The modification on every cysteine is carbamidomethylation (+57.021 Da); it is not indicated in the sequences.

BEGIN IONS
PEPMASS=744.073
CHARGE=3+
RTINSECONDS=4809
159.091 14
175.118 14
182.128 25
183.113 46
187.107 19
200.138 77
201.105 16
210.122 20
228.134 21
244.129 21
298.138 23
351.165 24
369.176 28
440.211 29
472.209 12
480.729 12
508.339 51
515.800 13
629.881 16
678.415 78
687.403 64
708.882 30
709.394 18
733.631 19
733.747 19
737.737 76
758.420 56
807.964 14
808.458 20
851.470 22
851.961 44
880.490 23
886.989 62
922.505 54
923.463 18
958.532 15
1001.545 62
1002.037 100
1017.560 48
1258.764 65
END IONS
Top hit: QVSAAASVVSQALHDLLQHVR as its M+1 isotope
How sure: 0.85
Alternative assignments: Q(deam)VSAAASVVSQALHDLLQHVR 0.05
Mods: none | Calculated monoisotopic mass: 2228.2026 Da | Explained intensity: 56% | Cleavages seen: 10 of 20 | Measured neutral mass: 2229.197 Da (M+1 peak) | Residues the ladder does not order: Q1-V2, S3-A4, S10-L13, D15-V20
Assignments (best match): 175.118 (y1); 880.490 (y7); 1017.560 (y8); 708.882 (y12++); 758.420 (y13++); 807.964 (y14++); 851.470 (y15++); 886.989 (y16++); 922.505 (y17++); 1001.545 (y19++); 228.134 (b2); 210.122 (b2-H2O); 298.138 (b3-NH3); 369.176 (b4-NH3); 440.211 (b5-NH3); 200.138 (a2); 737.737 (parent-H2O+++); 187.107 (internal-VS); 1002.037 (y19++ M+1)

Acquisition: Material from Homo sapiens was analysed. Recorded for this sample: strain: HCA2-hTert; material: primary fibroblasts; genotype: wild type; treatment: heavy SILAC labeling (13C6 Arg, 13C6 Lys); time: 4 days of labeling; medium: SILAC MEM with 15% dialyzed FBS; setting: confluent quiescent culture; fraction: 8. Enzyme used for proteolysis: trypsin. Tandem mass spectra were obtained by HCD.